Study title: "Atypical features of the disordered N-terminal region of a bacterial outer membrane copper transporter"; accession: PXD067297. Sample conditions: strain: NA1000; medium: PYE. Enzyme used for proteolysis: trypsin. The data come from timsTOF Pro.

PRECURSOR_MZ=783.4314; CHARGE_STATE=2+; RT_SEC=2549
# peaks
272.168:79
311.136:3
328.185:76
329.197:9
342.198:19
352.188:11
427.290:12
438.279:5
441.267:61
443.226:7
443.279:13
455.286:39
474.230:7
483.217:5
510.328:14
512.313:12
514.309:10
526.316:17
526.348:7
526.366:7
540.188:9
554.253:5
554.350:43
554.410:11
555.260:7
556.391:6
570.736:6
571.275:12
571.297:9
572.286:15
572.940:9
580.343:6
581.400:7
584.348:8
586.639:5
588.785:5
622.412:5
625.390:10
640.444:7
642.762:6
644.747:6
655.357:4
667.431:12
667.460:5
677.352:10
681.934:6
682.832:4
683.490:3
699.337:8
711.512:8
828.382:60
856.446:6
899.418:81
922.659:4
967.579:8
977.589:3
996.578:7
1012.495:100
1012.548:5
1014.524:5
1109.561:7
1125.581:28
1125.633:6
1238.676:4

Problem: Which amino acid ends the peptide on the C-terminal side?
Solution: Residue: arginine (R).

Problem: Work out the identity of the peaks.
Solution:
1012.495: y9
899.418: y8
272.168: y2
328.185: b3
441.267: b4
828.382: y7
554.350: b5
455.286: internal IDLI
1125.581: y10
342.198: internal IDL
667.431: b6
571.275: y5
677.352: y12++
699.337: y6
474.230: y4
554.253: y5-NH3
1238.676: y11

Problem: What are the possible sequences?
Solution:
1) VIDLILAEQPSDPR: 0.99

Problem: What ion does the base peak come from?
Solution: The ion observed at m/z 1012.495 is y9. It represents the last 9 residues (LAEQPSDPR), charge 1+.